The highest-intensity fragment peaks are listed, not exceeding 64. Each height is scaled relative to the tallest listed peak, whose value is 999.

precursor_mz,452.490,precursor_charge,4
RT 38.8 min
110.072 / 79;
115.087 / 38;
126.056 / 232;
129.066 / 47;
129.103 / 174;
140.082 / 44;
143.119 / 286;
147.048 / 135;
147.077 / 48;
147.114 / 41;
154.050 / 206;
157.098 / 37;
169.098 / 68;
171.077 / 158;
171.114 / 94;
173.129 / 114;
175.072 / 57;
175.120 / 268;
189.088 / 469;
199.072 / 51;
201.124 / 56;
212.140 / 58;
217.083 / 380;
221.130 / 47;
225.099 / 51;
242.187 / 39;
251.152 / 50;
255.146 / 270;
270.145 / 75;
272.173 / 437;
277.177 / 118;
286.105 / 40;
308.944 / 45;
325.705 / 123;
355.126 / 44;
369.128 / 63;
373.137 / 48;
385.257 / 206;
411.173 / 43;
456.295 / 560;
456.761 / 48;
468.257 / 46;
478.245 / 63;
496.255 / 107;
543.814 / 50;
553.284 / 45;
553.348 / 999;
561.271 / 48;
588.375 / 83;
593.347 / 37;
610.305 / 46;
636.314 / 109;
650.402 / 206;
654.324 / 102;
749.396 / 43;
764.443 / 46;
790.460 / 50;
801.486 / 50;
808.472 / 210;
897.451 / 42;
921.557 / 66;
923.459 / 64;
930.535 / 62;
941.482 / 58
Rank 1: SESSLGTSHLGTPPALPR
Confidence: confident
Other contenders: -
PTMs: none; Elemental formula: C77H127N23O27; Monoisotopic mass: 1805.9272 Da; Explained intensity: 67%; Cleavages seen: 9 of 17; Source protein: Mitogen-activated protein kinase kinase kinase 13 (MAP3K13, O43283); Protein positions: 786-803; Species: Homo sapiens; Measured neutral mass: 1805.931 Da; Order not fixed by the main ion series: S1-E2, S3-H9, G11-T12
Ion assignments:
110.072 immonium H
143.119 int LG-CO
147.077 int SS-CO
169.098 int PA
171.114 int LG
173.129 int SL-CO
175.072 int SS
175.120 y1+
189.088 a2+
199.072 b2-H2O+
201.124 int SL
217.083 b2+
225.099 int SH
251.152 int HL
255.146 y2-NH3+
272.173 y2+
277.177 y5++
286.105 b3-H2O+
325.705 y6++
373.137 b4-H2O+
385.257 y3+
456.295 y4+
553.348 y5+
650.402 y6+
790.460 y8-H2O+
808.472 y8+
921.557 y9+

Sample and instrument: This sample is of Homo sapiens origin. Protease: trypsin. The experiment used HCD for fragmentation.